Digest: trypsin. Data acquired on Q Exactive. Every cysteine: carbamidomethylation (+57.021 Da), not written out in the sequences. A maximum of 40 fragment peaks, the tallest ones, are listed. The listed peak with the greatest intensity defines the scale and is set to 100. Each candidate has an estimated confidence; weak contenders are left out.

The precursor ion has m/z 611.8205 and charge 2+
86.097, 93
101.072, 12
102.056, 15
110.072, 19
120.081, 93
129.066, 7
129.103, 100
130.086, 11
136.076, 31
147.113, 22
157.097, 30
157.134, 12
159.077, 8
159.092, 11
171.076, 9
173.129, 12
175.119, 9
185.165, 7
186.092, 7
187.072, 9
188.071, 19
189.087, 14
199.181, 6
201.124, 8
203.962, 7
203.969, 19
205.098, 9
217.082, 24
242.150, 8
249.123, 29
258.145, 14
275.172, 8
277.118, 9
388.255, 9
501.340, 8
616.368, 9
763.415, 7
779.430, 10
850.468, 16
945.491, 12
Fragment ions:
86.097 imm L/I
101.072 imm Q
129.103 a2
130.086 y1-NH3
136.076 imm Y
147.113 y1
157.097 b2
159.077 DA-CO internal
173.129 VT-CO internal
187.072 DA internal
189.087 TD-CO internal
201.124 VT internal
217.082 TD internal
242.150 LQ internal
258.145 b3
275.172 y2
388.255 y3
501.340 y4
616.368 y5
779.430 y6
850.468 y7
Proposed sequence: GVTDAYDLLQK
Confidence: firm, 99%
Modifications: none; Formula: C54H87N13O19; Theoretical neutral mass: 1221.6241 Da; Precursor mass error: +1.9 ppm; Intensity explained: 60%; Backbone bonds with an ion: 9 of 10; Precursor neutral mass: 1221.626 Da